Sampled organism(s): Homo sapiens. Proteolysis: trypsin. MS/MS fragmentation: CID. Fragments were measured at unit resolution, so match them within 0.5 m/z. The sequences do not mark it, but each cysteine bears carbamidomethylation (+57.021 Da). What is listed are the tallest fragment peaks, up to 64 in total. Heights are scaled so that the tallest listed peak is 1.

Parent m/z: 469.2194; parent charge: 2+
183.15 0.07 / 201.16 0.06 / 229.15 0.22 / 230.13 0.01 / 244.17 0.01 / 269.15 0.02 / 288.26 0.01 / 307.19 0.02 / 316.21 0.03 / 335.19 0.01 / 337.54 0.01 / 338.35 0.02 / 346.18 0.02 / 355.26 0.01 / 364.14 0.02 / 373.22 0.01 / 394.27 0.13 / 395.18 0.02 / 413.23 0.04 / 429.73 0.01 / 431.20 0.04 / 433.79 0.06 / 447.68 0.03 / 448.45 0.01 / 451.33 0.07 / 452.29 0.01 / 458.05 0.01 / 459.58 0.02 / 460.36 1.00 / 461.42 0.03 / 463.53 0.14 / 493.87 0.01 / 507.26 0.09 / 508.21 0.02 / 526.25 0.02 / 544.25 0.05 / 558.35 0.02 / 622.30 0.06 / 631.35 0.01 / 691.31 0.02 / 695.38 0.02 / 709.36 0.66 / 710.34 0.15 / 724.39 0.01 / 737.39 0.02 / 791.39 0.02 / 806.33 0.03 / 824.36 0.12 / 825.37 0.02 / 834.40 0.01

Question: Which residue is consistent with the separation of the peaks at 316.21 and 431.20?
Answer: The gap amounts to 114.99; the matching residue is aspartate (D) at residue mass 115.03.

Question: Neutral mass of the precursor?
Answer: 936.424 Da, i.e. (m/z − 1.00728) × 2.

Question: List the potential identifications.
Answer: {"LDSDLSCK": 0.99}

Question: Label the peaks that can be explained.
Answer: 460.36 -> precursor-H2O++, 709.36 -> y6+, 229.15 -> b2+, 710.34 -> y6+ isotope, 394.27 -> y3+, 824.36 -> y7+, 507.26 -> y4+, 201.16 -> a2+, 622.30 -> y5+, 544.25 -> b5+, 431.20 -> b4+, 413.23 -> b4-H2O+, 316.21 -> b3+, 806.33 -> y7-H2O+, 825.37 -> y7+ isotope, 307.19 -> y2+, 526.25 -> b5-H2O+, 691.31 -> y6-H2O+, 508.21 -> y4+ isotope, 395.18 -> y3+ isotope

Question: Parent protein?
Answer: Pigment epithelium-derived factor (SERPINF1, P36955), residues 255 to 262.

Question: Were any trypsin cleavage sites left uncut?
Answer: Count: 0.

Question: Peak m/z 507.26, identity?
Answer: m/z 507.26, ion y4+, the last 4 residues (LSCK), charge 1+.